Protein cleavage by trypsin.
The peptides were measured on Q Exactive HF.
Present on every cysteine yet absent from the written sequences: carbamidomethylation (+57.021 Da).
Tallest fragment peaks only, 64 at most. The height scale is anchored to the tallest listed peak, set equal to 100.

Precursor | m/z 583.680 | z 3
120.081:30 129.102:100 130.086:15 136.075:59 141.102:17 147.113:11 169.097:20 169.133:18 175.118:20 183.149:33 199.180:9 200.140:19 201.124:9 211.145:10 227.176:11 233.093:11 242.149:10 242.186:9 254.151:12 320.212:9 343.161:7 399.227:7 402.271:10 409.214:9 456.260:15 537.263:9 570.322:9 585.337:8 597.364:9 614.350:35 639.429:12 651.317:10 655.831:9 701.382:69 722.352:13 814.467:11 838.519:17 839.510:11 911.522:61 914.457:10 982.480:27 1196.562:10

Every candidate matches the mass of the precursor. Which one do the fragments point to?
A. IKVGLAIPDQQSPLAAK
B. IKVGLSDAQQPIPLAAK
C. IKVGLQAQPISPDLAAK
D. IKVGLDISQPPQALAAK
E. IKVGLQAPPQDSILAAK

C
Matched b and y fragment ions: 3 for A, 3 for B, 11 for C, 3 for D and 5 for E.

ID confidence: near certain, 99%
Ion assignments: 129.102: y1-H2O, 130.086: y1-NH3, 147.113: y1, 200.140: y2-H2O, 201.124: y2-NH3, 242.186: b2, 320.212: b6²⁺, 399.227: y8-NH3²⁺, 402.271: y4, 456.260: y9²⁺, 614.350: y6, 639.429: b6, 701.382: y7, 814.467: y8, 838.519: b8, 911.522: y9